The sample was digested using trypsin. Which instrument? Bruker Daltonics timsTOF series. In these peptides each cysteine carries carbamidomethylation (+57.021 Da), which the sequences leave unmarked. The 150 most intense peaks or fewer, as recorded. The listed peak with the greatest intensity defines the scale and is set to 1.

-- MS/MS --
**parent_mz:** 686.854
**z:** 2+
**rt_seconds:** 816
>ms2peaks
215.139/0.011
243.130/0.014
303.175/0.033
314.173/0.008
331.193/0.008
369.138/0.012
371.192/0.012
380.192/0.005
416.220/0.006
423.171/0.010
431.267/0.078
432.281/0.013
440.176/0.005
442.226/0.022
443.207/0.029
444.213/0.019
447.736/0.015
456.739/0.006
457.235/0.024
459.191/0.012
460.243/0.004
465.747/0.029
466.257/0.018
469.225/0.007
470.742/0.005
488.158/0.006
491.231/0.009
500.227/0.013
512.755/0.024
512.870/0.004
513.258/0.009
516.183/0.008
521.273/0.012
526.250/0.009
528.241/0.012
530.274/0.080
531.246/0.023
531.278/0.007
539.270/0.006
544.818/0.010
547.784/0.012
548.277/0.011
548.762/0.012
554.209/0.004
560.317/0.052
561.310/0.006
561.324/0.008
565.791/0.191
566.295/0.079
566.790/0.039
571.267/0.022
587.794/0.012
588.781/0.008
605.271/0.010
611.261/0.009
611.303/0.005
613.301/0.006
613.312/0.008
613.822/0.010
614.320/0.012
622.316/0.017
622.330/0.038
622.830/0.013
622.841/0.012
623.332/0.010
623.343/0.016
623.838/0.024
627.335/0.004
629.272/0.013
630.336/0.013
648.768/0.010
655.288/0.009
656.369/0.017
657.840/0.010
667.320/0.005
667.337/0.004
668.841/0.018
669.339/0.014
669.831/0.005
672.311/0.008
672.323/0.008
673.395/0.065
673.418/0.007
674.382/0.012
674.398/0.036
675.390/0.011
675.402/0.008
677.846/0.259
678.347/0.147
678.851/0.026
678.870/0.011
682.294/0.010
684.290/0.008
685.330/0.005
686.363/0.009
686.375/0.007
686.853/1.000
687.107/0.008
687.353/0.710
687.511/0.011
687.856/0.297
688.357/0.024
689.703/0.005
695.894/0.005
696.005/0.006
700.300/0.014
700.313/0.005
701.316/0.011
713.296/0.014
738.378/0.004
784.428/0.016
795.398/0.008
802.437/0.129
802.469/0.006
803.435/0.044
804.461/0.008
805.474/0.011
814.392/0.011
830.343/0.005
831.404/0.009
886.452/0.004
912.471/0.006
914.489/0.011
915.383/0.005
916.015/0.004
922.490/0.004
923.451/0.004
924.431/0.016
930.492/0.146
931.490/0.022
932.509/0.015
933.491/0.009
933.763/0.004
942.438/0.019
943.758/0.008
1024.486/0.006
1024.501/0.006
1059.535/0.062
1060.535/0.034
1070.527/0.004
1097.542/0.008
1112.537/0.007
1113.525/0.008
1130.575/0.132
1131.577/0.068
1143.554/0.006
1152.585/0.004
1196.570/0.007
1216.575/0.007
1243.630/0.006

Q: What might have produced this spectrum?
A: {"ELAEQELEKQR": 0.99}

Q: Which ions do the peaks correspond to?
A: 303.18 -> y2, 431.27 -> y3, 560.32 -> y4, 673.40 -> y5, 802.44 -> y6, 930.49 -> y7, 465.75 -> y7^2, 1059.54 -> y8, 530.27 -> y8^2, 1130.58 -> y9, 565.79 -> y9^2, 622.33 -> y10^2, 243.13 -> b2, 314.17 -> b3, 443.21 -> b4, 571.27 -> b5, 700.31 -> b6, 942.44 -> b8, 1070.53 -> b9, 656.37 -> y5-NH3, 784.43 -> y6-H2O, 912.47 -> y7-H2O, 456.74 -> y7-H2O^2, 457.24 -> y7-NH3^2, 521.27 -> y8-H2O^2, 1113.53 -> y9-NH3, 613.82 -> y10-NH3^2, 682.29 -> b6-H2O, 795.40 -> b7-H2O, 924.43 -> b8-H2O, 215.14 -> a2, 672.31 -> a6, 677.85 -> precursor-H2O^2, 686.85 -> precursor^2, 371.19 -> int(QEL), 442.23 -> int(LAEQ), 561.32 -> y4 iso1, 566.30 -> y9^2 iso1, 614.32 -> y10-NH3^2 iso1, 622.83 -> y10^2 iso1, 623.33 -> y10^2 iso2, 674.40 -> y5 iso1, 675.40 -> y5 iso2, 678.35 -> precursor-H2O^2 iso1, 678.85 -> precursor-H2O^2 iso2, 687.35 -> precursor^2 iso1, 687.86 -> precursor^2 iso2, 688.36 -> precursor^2 iso3, 803.44 -> y6 iso1, 931.49 -> y7 iso1, 1060.54 -> y8 iso1, 1131.58 -> y9 iso1

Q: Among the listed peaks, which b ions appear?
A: b2, b3, b4, b5, b6, b8 and b9.

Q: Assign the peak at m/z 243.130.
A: Assignment for m/z 243.130: b2, i.e. the first 2 residues (EL), charge 1+.

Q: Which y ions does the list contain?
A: y2, y3, y4, y5, y6, y7, y8, y9 and y10.